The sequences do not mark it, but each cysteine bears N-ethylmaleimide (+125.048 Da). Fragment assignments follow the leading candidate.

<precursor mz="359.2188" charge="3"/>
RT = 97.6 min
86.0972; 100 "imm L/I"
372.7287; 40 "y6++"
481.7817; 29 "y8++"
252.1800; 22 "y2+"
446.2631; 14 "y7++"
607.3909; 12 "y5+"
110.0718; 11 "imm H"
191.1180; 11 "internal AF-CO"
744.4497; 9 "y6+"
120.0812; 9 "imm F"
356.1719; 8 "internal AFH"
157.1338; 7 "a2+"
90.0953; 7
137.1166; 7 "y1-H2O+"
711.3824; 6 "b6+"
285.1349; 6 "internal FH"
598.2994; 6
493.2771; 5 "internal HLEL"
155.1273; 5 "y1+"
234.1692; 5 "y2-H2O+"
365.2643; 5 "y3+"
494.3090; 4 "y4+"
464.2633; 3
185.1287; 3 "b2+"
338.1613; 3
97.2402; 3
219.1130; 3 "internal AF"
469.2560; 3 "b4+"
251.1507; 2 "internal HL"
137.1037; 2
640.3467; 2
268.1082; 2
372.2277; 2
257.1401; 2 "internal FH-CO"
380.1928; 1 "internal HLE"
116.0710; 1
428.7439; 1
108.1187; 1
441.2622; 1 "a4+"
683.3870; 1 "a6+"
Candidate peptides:
- IAFHLELPK[+8.0142]: 0.99
Mods: a heavy SILAC label on K9; Formula: C46[13C]6H82N10[15N]2O12; Calculated mass: 1074.6317 Da; Error: +2.6 ppm; Cleavages seen: 8 of 8; Protein match: Regulator of chromosome condensation (Rcc1, P25171); Protein positions: 28-36; Observed mass: 1074.635 Da

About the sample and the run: The biological source of the sample is Drosophila melanogaster. The sample: strain: S2R+; material: cells; silac mix: Hakai knockdown (heavy) vs lacZ control knockdown (light), forward. The digest was prepared with trypsin. MS instrument: Q Exactive Plus | fragmentation: HCD.